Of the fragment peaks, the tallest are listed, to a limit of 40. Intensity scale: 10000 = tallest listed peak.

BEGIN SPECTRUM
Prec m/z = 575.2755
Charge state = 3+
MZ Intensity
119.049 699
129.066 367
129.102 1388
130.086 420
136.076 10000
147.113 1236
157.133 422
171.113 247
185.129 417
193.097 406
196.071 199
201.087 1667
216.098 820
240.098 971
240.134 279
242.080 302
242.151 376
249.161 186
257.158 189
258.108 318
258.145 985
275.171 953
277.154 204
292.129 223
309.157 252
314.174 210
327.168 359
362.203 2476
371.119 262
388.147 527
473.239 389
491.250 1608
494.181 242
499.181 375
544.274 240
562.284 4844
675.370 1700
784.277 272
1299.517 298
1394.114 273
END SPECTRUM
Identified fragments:
129.066	b2
129.102	y1-18
130.086	y1-17
136.076	immonium Y
147.113	y1
157.133	int. LA-28
171.113	int. GL
185.129	int. LA
201.087	int. AE
216.098	int. SQ
240.098	int. EQ-18
242.151	b3
249.161	int. YL-28
258.108	int. EQ
258.145	y2-17
275.171	y2
277.154	int. YL
292.129	int. AGY
362.203	y3
388.147	int. QGSD
473.239	y4-18
491.250	y4
544.274	y5-18
562.284	y5
675.370	y6
Plausible peptides:
- AGLEQGSDAGYLAESQK	confident
Mods: none
Elemental formula: C72H114N20O29
Precursor error: -0.8 ppm
Explained intensity: 88%
Backbone bonds with an ion: 8 of 16
Protein: Trifunctional enzyme subunit alpha, mitochondrial (Hadha, Q8BMS1)
Location: 310-326
Protein's organism: Mus musculus
Neutral mass: 1722.805 Da

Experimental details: Origin (species): Mus musculus. The proteins underwent trypsin digestion. Instrument of acquisition: Q Exactive. Fragments with a clear isotope pattern were recalculated as singly charged ions.